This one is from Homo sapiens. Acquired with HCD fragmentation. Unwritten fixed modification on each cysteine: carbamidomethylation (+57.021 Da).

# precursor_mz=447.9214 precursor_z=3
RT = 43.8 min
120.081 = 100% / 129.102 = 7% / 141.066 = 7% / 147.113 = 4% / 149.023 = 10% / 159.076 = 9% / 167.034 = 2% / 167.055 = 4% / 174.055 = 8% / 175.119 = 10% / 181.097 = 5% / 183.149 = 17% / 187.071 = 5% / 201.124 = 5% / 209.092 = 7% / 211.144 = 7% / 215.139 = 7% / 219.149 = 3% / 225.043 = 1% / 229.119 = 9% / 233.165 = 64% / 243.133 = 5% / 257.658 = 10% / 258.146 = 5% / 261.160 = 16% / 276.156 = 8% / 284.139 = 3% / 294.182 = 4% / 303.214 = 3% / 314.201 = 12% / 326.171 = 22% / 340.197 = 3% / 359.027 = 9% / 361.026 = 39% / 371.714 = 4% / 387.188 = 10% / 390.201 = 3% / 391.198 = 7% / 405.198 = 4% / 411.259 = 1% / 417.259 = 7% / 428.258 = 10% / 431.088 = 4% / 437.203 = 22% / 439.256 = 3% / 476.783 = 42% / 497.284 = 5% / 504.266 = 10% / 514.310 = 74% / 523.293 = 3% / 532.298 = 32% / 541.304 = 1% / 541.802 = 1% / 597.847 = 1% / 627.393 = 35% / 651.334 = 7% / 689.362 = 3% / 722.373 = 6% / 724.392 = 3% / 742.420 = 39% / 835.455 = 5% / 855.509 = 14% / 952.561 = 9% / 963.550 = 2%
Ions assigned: 120.08 imm F | 175.12 y1 | 183.15 internal PL-CO | 201.12 internal LD-CO | 211.14 internal PL | 215.14 internal LE-CO | 229.12 internal LD | 233.17 a2 | 243.13 internal LE | 257.66 y4 2+ | 261.16 b2 | 303.21 y2 | 314.20 y5 2+ | 326.17 internal PLD | 340.20 internal PNK | 371.71 y6 2+ | 390.20 b3 | 417.26 y3 | 428.26 y7 2+ | 439.26 internal PLDL | 476.78 y8 2+ | 497.28 y4-NH3 | 514.31 y4 | 532.30 y9-H2O 2+ | 541.30 y9 2+ | 541.80 y9 2+ 13C | 597.85 y10 2+ | 627.39 y5 | 742.42 y6 | 855.51 y7 | 952.56 y8
Call: FLEPLDLPNKR (99%)
Elemental formula: C62H100N16O17 | Share of listed intensity explained: 71% | Bond coverage: 10 of 10 | Source protein: Sentrin-specific protease 8 (SENP8, Q96LD8) | Residues the ladder does not order: none